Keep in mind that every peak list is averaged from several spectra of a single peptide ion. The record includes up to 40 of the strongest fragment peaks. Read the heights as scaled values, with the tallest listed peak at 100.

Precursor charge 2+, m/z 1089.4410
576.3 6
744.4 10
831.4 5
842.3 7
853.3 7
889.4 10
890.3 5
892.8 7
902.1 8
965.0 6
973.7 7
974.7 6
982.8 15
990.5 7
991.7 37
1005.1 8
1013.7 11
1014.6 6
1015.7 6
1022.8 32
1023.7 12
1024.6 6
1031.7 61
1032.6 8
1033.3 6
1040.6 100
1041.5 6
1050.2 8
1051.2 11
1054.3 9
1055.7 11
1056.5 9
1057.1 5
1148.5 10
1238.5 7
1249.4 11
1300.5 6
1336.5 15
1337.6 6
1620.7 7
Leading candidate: NYS[Phospho]LGNLSTGTTSQGSTSS[Phospho]R
Confidence: 20%
Next best: NYS[Phospho]LGNLSTGTTSQGSTS[Phospho]SR - 20%; NYS[Phospho]LGNLSTGTTSQGS[Phospho]TSSR - 20%; NYS[Phospho]LGNLSTGTTSQGST[Phospho]SSR - 10%; other - 30%
Positional isomers that this scan does not fully resolve.
Ions assigned (first sequence):
| m/z | ion |
|---|---|
| 889.4 | y8 |
| 990.5 | y9 |
| 1148.5 | y11 |
| 1249.4 | y12 |
| 1336.5 | y13 |
| 842.3 | b7 |
| 576.3 | y6-H3PO4 |
| 1238.5 | y13-H3PO4 |
| 902.1 | y18-H3PO4²⁺ |
| 744.4 | b7-H3PO4 |
| 831.4 | b8-H3PO4 |
| 1040.6 | precursor-H3PO4²⁺ |
| 890.3 | y8 isotope |
| 1337.6 | y13 isotope |

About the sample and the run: The material is from Plasmodium falciparum. Tandem mass spectra were obtained by CID. Low-resolution MS/MS; allow 0.5 m/z on fragment masses.